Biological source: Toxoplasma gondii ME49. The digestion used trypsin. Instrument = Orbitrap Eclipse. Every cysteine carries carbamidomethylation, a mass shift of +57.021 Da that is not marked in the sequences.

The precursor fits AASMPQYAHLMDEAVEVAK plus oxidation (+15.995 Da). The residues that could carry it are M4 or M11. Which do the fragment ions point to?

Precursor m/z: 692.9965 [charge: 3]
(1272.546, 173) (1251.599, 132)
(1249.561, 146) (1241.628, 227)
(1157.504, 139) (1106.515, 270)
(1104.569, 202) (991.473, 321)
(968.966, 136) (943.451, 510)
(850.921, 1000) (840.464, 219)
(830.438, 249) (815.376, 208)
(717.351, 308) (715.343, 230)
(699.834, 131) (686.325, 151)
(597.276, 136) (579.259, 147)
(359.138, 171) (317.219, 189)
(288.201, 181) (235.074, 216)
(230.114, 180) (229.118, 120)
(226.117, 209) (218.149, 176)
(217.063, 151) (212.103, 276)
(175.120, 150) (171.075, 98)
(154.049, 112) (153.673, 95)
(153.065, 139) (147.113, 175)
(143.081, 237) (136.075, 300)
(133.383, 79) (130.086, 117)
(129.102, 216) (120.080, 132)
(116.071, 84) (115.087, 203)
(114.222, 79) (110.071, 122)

site: M4 | peptide: AASM(ox)PQYAHLMDEAVEVAK. y15 2+ at 850.921, y9 at 991.473 and y11 at 1241.628 can be explained by M4 but not by M11.

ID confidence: 0.99
Interpreted peaks: 850.921 y15 2+ | 991.473 y9 | 136.075 Imm-Y | 212.103 b3-H2O | 143.081 b2 | 1241.628 y11 | 235.074 internal SM(ox) | 129.102 y1-H2O | 226.117 internal PQ | 115.087 a2 | 1104.569 y10 | 317.219 y3 | 230.114 b3 | 218.149 y2 | 147.113 y1 | 359.138 b4-H2O | 217.063 internal SM(ox)-H2O | 597.276 internal PQYAH | 110.071 Imm-H | 229.118 internal VE | 130.086 y1-NH3